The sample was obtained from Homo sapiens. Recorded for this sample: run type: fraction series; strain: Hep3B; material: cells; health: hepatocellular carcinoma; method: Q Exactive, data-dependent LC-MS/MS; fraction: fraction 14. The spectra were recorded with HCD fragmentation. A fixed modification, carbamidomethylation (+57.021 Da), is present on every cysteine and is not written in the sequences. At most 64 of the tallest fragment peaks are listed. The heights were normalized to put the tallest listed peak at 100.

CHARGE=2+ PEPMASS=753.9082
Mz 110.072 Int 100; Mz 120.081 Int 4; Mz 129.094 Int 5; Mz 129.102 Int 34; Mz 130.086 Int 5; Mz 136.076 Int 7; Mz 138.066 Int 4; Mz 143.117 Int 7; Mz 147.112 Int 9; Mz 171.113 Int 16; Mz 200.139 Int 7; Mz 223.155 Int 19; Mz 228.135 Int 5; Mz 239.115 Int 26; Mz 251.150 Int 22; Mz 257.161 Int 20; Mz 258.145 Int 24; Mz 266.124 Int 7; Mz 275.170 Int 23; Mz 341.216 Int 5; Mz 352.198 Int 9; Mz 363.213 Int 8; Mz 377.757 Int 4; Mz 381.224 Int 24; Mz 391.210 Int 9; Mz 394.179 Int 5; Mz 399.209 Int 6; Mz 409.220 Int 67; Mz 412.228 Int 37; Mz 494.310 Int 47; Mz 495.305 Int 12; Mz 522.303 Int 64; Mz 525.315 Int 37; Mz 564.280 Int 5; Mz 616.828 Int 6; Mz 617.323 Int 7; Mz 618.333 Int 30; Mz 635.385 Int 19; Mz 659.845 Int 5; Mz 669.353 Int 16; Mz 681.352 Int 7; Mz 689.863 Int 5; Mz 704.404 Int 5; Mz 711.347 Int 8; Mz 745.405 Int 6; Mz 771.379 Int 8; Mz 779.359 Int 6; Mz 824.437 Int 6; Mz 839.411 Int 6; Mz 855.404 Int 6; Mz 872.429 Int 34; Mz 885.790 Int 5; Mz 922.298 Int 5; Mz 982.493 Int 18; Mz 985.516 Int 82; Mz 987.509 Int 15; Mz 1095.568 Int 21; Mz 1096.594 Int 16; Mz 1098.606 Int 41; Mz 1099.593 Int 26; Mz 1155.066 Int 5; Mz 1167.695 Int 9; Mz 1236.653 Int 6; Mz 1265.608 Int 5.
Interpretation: GLTHIITMDLHQK
Estimated probability: 50%
Competing matches: GLTHLITMDLHQK 50%
The I/L forms fit the peaks equally well.
Measured neutral mass: 1505.802 Da
Ion assignments, assuming the first: 147.112 [y1] | 275.170 [y2] | 412.228 [y3] | 525.315 [y4] | 771.379 [y6] | 872.429 [y7] | 985.516 [y8] | 1098.606 [y9] | 618.333 [y10^2+] | 171.113 [b2] | 409.220 [b4] | 522.303 [b5] | 635.385 [b6] | 982.493 [b9] | 1095.568 [b10] | 616.828 [b11^2+] | 129.102 [y1-18] | 130.086 [y1-17] | 257.161 [y2-18] | 258.145 [y2-17] | 855.404 [y7-17] | 659.845 [y11-18^2+] | 391.210 [b4-18] | 143.117 [a2] | 381.224 [a4] | 494.310 [a5] | 745.405 [precursor-17^2+] | 223.155 [int HI-28] | 239.115 [int TH] | 251.150 [int HI] | 266.124 [int HQ] | 352.198 [int LTH] | 110.072 [immonium H]